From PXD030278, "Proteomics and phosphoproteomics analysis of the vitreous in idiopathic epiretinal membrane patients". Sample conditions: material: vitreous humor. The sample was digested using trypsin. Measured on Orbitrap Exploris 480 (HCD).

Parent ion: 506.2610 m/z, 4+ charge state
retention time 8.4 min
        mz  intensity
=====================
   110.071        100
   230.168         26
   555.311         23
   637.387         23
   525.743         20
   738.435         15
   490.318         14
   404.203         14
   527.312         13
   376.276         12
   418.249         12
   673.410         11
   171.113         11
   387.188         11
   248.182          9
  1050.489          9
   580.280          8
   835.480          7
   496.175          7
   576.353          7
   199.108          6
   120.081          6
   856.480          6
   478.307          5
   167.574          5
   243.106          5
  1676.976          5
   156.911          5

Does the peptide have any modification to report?
Yep: a TMT 6/10/11-plex tag on the N-terminus and a TMT 6/10/11-plex tag on K13.

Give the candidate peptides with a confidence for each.
(+229.16)-TSHHDQDHPTFNK(+229.16), almost certain

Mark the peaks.
H immonium 110.071
F immonium 120.081
int PT-CO 171.113
int PT 199.108
tag ion 230.168
y1 376.276
b5++ 404.203
b2 418.249
y2 490.318
int HDQD 496.175
b7++ 525.743
a3 527.312
b3 555.311
y3 637.387
y4 738.435
y5 835.480
b7 1050.489

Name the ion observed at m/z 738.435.
The peak at m/z 738.435 is assigned to y4, which represents the last 4 residues (TFNK), charge 1+.

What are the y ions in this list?
y1, y2, y3, y4 and y5.

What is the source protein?
Alpha-1-antitrypsin (SERPINA1, P01009), residues 37 to 49.

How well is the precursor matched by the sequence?
Since the calculated m/z is 506.2603, the error works out to +1.4 ppm.